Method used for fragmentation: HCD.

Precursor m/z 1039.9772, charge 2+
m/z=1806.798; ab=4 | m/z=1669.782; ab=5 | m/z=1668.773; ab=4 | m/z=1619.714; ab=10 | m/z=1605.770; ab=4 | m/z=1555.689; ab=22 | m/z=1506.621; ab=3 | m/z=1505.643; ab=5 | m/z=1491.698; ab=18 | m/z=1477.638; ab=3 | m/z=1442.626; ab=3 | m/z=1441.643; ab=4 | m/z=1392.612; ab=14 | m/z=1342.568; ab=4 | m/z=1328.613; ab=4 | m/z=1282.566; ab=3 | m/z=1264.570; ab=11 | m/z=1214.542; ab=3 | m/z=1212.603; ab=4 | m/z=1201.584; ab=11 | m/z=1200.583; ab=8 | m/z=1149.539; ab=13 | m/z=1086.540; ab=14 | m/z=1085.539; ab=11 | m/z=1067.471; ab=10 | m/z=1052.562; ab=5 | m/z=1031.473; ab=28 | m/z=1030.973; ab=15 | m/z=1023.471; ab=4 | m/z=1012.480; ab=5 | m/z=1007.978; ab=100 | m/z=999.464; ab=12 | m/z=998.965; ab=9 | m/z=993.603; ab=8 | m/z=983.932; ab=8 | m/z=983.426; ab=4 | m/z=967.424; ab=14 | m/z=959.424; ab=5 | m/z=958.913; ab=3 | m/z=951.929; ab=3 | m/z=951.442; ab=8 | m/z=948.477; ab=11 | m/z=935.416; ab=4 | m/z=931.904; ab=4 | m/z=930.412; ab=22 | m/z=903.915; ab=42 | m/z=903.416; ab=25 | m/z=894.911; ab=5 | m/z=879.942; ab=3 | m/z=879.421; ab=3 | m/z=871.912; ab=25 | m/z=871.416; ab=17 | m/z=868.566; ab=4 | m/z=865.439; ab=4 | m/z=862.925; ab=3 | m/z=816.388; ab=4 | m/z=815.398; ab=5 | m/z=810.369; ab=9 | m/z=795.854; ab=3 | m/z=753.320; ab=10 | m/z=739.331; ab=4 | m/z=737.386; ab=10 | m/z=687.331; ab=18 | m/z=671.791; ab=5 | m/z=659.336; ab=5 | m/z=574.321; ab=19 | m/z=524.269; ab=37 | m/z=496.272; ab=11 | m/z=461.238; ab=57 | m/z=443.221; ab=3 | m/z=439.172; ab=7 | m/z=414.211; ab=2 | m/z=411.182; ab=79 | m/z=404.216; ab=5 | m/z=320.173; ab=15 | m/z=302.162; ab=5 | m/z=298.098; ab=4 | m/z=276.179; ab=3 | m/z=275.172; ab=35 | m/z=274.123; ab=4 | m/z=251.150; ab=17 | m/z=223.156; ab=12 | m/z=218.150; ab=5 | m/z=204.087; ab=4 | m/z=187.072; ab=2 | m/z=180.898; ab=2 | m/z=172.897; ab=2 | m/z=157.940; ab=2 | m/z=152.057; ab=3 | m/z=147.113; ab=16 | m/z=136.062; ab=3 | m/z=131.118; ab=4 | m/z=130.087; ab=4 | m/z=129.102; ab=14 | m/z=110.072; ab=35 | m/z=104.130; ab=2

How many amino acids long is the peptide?
Length: 17 residues.

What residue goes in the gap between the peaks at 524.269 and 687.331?
The gap equals 163.062 and corresponds to tyrosine (Y), which has a residue mass of 163.063.

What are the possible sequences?
LC[Carbamidomethyl]HLYQDHM[Oxidation]QYIGEGAK
Assignment confidence: 99%

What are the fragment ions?
1007.978 is prec-64^2+ | 411.182 is b3 | 461.238 is y5 | 903.915 is y15^2+ M+1 | 524.269 is b4 | 110.072 is immonium H | 275.172 is y3 | 1031.473 is prec-17^2+ | 903.416 is y15^2+ | 871.912 is y15-64^2+ M+1 | 1555.689 is y13 | 930.412 is b7 | 574.321 is y6 | 1491.698 is y13-64 | 687.331 is b5 | 871.416 is y15-64^2+ | 251.150 is internal HL | 147.113 is y1 | 1030.973 is prec-18^2+ | 129.102 is y1-18 | 1086.540 is y10-64 M+1 | 1392.612 is y12 | 1149.539 is y10 | 223.156 is internal HL-28 | 496.272 is a4 | 1264.570 is y11 | 948.477 is y9-64 | 1085.539 is y10-64 | 1067.471 is b8 | 737.386 is y7 | 753.320 is b11^2+ | 951.442 is y16-64^2+ | 983.932 is y16^2+ M+1 | 815.398 is b6 | 659.336 is a5 | 218.150 is y2 | 1505.643 is b11 | 1012.480 is y9 | 404.216 is y4 | 1669.782 is y14 M+1 | 671.791 is b10^2+ | 894.911 is y15-17^2+ | 983.426 is y16^2+ | 865.439 is y8 | 130.087 is y1-17 | 298.098 is internal C[Carbamidomethyl]H | 1441.643 is b11-64 | 1342.568 is b10 | 274.123 is b2 | 1668.773 is y14 | 1477.638 is a11 | 443.221 is y5-18 | 187.072 is internal GE | 414.211 is internal HLY